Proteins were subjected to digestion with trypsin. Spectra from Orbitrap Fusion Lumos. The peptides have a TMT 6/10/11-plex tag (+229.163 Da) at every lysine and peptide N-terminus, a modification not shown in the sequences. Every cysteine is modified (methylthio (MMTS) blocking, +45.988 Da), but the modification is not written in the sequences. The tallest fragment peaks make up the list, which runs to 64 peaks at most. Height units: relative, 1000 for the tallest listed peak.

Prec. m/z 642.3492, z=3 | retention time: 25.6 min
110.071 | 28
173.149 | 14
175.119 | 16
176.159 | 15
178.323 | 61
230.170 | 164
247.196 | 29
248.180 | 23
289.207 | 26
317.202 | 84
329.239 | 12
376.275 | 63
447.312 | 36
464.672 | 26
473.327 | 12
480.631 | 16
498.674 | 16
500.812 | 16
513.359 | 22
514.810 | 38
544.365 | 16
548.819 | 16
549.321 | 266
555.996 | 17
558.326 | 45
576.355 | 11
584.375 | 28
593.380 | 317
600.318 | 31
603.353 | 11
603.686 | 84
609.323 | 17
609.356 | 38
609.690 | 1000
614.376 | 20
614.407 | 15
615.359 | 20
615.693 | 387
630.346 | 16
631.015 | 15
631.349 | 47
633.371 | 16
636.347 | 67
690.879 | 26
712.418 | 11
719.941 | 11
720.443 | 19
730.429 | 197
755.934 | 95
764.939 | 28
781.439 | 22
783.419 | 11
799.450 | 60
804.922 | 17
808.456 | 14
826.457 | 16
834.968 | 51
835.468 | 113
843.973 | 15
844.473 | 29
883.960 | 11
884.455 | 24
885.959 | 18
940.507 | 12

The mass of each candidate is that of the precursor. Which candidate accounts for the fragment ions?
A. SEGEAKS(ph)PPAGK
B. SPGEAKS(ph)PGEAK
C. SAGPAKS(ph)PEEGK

Answer: B, SPGEAKS(ph)PGEAK. The matched b and y ions number 3 for A, 9 for B and 3 for C.

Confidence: 99%
Peak labels: y1 +K = 376.28, y2 +A = 447.31, y3 +E = 576.36, y4 +G = 633.37, y5 +P = 730.43, y11++ = 804.92, b1 +S = 317.20, b4 +PGE = 600.32, b6++ +AK = 514.81, y4-H2O = 615.36, y5-H2O = 712.42, y6-H3PO4 = 799.45, y8-H3PO4++ = 614.38, y11-H3PO4++ = 755.93, b7-H3PO4++ = 549.32, b10-H3PO4++ = 690.88, a1 = 289.21, p-H3PO4+++ = 609.69, p-H2O+++ = 636.35, whole tag = 230.17